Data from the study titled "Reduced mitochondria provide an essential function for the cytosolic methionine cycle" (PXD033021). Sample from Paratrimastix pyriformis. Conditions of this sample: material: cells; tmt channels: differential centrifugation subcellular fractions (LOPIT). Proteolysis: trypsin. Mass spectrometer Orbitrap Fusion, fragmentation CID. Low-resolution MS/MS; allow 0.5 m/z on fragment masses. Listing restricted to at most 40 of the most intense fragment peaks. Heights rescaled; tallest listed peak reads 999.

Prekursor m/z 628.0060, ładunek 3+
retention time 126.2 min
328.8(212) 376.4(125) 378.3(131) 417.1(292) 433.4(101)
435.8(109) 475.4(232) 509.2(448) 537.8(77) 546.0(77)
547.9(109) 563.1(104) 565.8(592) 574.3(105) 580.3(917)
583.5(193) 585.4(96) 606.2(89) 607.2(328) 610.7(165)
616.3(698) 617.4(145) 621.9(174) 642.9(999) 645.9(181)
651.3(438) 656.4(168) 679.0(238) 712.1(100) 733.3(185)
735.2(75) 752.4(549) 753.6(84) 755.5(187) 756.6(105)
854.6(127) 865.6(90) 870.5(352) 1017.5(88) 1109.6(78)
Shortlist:
* (+229.16)-VQQAVDFLTAYNQR	confident
Mods: a TMT 6/10/11-plex tag on the N-terminus
Molecular formula: C81[13C]4H133N22[15N]O25
Calculated mass: 1880.9948 Da
Mass error: +0.8 ppm
Share of listed intensity explained: 77%
From protein: Pyruvate kinase (PAPYR_2886, A0ABQ8UQU1)
Protein positions: 41-54
Taxon: Paratrimastix pyriformis
Neutral mass: 1880.996 Da
Termini: one end was not made by the enzyme
Ion assignments: {"328.8": "b4^2", "378.3": "b5^2", "417.1": "y3", "433.4": "y7^2", "435.8": "b6^2", "509.2": "b7^2", "565.8": "b8^2", "580.3": "y4", "585.4": "b3", "607.2": "b9-H2O^2", "616.3": "b9^2", "642.9": "b10-H2O^2", "651.3": "y5", "656.4": "b4", "733.3": "b11^2", "735.2": "y6-NH3", "752.4": "y6", "755.5": "b5", "756.6": "b5 M+1", "854.6": "b13^2", "865.6": "y7", "870.5": "b6", "1017.5": "b7", "1109.6": "y9-H2O"}